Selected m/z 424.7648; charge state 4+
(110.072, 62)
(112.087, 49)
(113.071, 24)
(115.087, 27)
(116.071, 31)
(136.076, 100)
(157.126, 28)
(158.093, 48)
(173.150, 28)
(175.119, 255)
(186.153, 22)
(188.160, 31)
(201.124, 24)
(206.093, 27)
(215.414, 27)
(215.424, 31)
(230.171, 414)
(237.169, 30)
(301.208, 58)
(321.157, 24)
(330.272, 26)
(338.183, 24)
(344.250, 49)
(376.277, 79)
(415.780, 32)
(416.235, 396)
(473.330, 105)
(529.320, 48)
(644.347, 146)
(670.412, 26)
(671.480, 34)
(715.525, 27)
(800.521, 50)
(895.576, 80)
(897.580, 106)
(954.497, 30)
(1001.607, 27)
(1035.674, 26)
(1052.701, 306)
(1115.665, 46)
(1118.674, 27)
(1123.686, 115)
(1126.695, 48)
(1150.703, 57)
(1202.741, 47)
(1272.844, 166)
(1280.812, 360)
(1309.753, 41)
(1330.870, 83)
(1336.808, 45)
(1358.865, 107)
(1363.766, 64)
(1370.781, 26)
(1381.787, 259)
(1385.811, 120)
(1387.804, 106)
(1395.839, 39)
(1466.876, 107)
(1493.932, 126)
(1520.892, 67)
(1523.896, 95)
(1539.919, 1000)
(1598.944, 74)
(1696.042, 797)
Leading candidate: (+229.16)-ADIDK(+229.16)K(+229.16)YR [0.99]
Mods: a TMT 6/10/11-plex tag on the N-terminus, a TMT 6/10/11-plex tag on K5 and a TMT 6/10/11-plex tag on K6
Chemical formula: C68[13C]12H133N16[15N]3O20
Precursor mass error: +0.8 ppm
Share of listed intensity explained: 48%
Cleavages seen: 7 of 7
Protein match: Lysosome-associated membrane glycoprotein 1 (LAMP1, P11279)
Taxon: Homo sapiens
Neutral mass: 1695.030 Da
Residues whose order the peaks leave open: none
Peak identities:
imm R-NH3	112.087
imm Y	136.076
y1-NH3+	158.093
y1+	175.119
intact tag	230.171
b1+	301.208
y2-NH3+	321.157
y2+	338.183
b2+	416.235
b3+	529.320
b4+	644.347
b5+	1001.607
y4-NH3+	1035.674
y4+	1052.701
y5-NH3+	1150.703
y6+	1280.812
a6+	1330.870
b6+	1358.865
y7+	1395.839
p+	1696.042

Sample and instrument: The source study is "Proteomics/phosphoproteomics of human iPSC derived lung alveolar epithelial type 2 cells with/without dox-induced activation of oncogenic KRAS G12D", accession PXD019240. The origin of the sample is Homo sapiens. The sample: strain: iPSC line with NKX2-1 GFP and SFTPC tdTomato reporters; material: iPSC-derived alveolar epithelial type 2 cells; genotype: doxycycline-inducible KRAS G12D in AAVS1; extract: whole proteome; tmt mix: doxycycline vs vehicle. Enzymatic digestion was performed using trypsin. MS/MS acquired on Q Exactive HF-X. Where isotope peaks gave a fragment's charge, it was converted to its singly charged m/z.